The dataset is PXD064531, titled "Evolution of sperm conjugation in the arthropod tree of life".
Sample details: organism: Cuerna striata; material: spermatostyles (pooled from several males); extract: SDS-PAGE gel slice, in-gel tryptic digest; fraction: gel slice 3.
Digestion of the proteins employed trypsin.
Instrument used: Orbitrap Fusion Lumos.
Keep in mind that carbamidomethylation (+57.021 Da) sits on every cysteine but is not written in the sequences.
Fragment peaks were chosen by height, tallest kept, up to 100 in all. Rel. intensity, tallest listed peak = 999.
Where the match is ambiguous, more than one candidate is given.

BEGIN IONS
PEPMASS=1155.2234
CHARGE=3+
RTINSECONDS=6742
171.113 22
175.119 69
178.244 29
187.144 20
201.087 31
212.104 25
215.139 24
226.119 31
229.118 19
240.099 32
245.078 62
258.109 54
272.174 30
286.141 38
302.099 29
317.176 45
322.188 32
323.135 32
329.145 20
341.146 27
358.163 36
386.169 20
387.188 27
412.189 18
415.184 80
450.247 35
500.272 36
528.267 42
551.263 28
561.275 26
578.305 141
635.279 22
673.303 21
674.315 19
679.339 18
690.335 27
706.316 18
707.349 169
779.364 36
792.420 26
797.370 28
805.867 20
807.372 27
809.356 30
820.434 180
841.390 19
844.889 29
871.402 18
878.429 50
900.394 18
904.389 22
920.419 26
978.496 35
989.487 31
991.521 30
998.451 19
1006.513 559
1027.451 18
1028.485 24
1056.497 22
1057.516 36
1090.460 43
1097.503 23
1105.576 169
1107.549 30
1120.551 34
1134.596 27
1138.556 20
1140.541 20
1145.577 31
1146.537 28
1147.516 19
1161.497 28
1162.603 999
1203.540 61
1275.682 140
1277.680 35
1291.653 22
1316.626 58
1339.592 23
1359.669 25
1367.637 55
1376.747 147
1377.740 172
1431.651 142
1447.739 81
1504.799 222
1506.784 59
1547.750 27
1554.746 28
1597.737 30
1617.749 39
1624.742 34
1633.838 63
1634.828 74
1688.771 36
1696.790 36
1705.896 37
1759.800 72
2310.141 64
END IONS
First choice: GIDEIYVEHM[Oxidation]LDGEAAAEGATLGVWIEQQFR (confidence 0.99)
PTMs: oxidation on M10
Chemical formula: C153H231N39O51S
Monoisotopic mass: 3462.6402 Da
Error: +2.4 ppm
Matched intensity: 71%
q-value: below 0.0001
Source protein: Cytosol aminopeptidase domain-containing protein (g.27273, A0A1B6GLC1)
Location: 47-77
Residues the ladder does not order: G1-I2, Y6-H9, G13-E14, G19-A20
Peaks accounted for: 1162.60 = y9+; 1006.51 = y7+; 1504.80 = y13+; 820.43 = y6+; 1377.74 = y11+ iso1; 1105.58 = y8+; 707.35 = y5+; 1376.75 = y11+; 1431.65 = b12+; 578.31 = y4+; 1275.68 = y10+; 415.18 = b4+; 1759.80 = b16+; 175.12 = y1+; 1633.84 = y14+; 245.08 = internal DE; 1203.54 = b10+; 1316.63 = b11+; 258.11 = internal EQ; 528.27 = b5+; 286.14 = b3+; 500.27 = a5+; 1688.77 = b15+; 358.16 = internal IDE; 450.25 = y3+; 322.19 = y2+; 240.10 = internal EQ-H2O; 1145.58 = y9-NH3+; 201.09 = internal EA; 989.49 = y7-NH3+; 809.36 = b14++; 302.10 = internal DGE; 844.89 = b15++; 387.19 = a4+; 561.28 = y4-NH3+; 215.14 = internal TL; 1056.50 = b9+; 171.11 = b2+; 187.14 = internal TL-CO; 329.15 = internal GEAA; 386.17 = internal EQQ; 229.12 = internal ID; 871.40 = b16-H2O++